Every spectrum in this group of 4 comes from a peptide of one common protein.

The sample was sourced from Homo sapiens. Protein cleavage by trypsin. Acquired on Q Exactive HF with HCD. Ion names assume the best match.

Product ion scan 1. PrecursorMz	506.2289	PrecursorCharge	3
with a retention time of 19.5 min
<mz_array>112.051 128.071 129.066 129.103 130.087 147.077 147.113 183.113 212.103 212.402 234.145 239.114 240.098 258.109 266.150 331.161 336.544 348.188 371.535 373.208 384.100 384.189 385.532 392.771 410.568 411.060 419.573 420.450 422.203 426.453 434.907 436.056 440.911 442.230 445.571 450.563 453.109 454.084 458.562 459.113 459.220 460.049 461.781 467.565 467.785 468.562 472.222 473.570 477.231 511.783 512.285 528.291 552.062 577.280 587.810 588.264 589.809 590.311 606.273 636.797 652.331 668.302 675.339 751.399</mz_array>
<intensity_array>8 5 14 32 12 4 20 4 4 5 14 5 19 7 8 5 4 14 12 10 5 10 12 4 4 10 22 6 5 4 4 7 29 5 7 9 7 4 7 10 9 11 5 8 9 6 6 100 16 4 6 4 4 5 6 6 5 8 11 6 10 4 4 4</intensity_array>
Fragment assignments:
mz,ion
129.10,y1-H2O
130.09,y1-NH3
147.11,y1
266.15,b3-H3PO4
373.21,y3
384.19,y6++
442.23,y4-H3PO4
450.56,y11+++
473.57,precursor-H3PO4+++
528.29,y9-H3PO4++
577.28,y9++
636.80,b11-H3PO4++
652.33,b6-H3PO4
668.30,y5
675.34,y11++
751.40,b7-H3PO4
ID: S(ph)PVKEEVKS(ph)PEK
Probability: 99%

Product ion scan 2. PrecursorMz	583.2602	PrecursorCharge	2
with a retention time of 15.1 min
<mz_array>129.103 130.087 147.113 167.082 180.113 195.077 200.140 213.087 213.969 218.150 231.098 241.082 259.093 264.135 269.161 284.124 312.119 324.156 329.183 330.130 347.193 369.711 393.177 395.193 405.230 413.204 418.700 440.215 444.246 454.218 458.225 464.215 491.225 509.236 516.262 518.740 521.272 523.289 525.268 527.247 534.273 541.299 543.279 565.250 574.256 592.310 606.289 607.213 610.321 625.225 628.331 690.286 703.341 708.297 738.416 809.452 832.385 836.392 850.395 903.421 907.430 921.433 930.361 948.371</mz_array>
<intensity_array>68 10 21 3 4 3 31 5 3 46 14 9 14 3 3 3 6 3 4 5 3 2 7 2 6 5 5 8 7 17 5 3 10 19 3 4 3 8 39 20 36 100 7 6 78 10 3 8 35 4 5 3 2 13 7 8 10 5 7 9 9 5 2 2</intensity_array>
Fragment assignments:
mz,ion
129.10,y1-H2O
130.09,y1-NH3
147.11,y1
200.14,y2-H2O
218.15,y2
231.10,a2
241.08,b2-H2O
259.09,b2
312.12,b3-H2O
324.16,internal PPE
329.18,y3-H2O
330.13,b3
347.19,y3
369.71,y7-H3PO4++
395.19,internal PPEA
405.23,y8-H3PO4++
418.70,y7++
440.22,b4-H2O
444.25,y4
454.22,y8++
458.23,b4
518.74,y9++
523.29,y5-H2O
527.25,b5-H3PO4
534.27,precursor-H3PO4++
541.30,y5
574.26,precursor-H2O++
607.21,b5-H2O
610.32,y6-H3PO4
625.23,b5
690.29,y6-H2O
708.30,y6
738.42,y7-H3PO4
809.45,y8-H3PO4
836.39,y7
850.40,b8-H3PO4
907.43,y8
921.43,b9-H3PO4
930.36,b8-H2O
948.37,b8
ID: EEAKS(ph)PPEAK
Probability: 99%

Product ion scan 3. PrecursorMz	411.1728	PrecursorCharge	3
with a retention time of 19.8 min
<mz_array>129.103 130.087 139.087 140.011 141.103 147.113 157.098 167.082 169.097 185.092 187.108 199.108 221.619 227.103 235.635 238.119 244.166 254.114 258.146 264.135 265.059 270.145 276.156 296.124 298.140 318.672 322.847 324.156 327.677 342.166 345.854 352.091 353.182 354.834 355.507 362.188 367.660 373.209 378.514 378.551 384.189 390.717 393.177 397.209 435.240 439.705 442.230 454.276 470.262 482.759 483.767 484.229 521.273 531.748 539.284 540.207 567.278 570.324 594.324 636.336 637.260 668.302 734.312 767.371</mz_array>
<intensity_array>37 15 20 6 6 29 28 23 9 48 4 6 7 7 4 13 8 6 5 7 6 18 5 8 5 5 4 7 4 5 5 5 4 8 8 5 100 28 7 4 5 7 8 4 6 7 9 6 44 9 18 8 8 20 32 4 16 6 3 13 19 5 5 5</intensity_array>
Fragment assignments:
mz,ion
129.10,y1-H2O
130.09,y1-NH3
140.01,a1
147.11,y1
167.08,b2-H3PO4
187.11,y3++
221.62,y4-H3PO4++
238.12,b3-H3PO4
258.15,y2-H2O
265.06,b2
276.16,y2
298.14,internal PAE
355.51,y9+++
373.21,y3
378.51,precursor-H3PO4+++
384.19,y6++
397.21,internal PAEV
435.24,y8-H3PO4++
439.71,y7-H2O++
442.23,y4-H3PO4
483.77,y9-H3PO4++
484.23,y8++
540.21,y4
570.32,y5-H3PO4
594.32,b6-H3PO4
668.30,y5
767.37,y6
ID: S(ph)PAEVKS(ph)PEK
Probability: 99%

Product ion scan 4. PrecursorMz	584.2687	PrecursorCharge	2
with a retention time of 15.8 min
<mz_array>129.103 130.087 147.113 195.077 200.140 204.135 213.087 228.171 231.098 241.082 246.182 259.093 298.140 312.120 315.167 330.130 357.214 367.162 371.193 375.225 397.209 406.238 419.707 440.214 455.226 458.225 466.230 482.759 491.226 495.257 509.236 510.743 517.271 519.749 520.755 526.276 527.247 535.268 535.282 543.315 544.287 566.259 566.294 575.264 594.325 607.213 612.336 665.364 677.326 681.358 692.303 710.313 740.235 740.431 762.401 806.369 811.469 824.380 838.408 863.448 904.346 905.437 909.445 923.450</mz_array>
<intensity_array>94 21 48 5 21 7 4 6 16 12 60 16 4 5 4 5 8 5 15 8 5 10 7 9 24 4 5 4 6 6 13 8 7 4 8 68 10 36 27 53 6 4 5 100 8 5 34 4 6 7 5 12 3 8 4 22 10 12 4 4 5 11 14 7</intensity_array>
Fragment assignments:
mz,ion
129.10,y1-H2O
130.09,y1-NH3
147.11,y1
200.14,internal AK
228.17,y2-H2O
231.10,a2
241.08,b2-H2O
246.18,y2
259.09,b2
298.14,internal PAE
312.12,b3-H2O
330.13,b3
357.21,y3-H2O
375.23,y3
397.21,internal PAEV
406.24,y8-H3PO4++
419.71,y7++
440.21,b4-H2O
455.23,y8++
458.23,b4
510.74,y9-H2O++
519.75,y9++
527.25,b5-H3PO4
535.28,precursor-H3PO4++
543.32,y5
575.26,precursor-H2O++
607.21,b5-H2O
612.34,y6-H3PO4
692.30,y6-H2O
710.31,y6
740.43,y7-H3PO4
811.47,y8-H3PO4
824.38,b8-H3PO4
838.41,y7
904.35,b8-H2O
909.45,y8
923.45,b9-H3PO4
ID: EEAKS(ph)PAEVK
Probability: 99%

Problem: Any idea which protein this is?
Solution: Neurofilament heavy polypeptide (NEFH, P12036).

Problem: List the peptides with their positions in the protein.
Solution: EEAKSPAEVK (536-545), SPAEVKSPEK (540-549), EEAKSPPEAK (556-565), SPVKEEVKSPEK (787-798).

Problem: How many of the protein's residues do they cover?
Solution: 36 of 1020 residues; coverage 4%.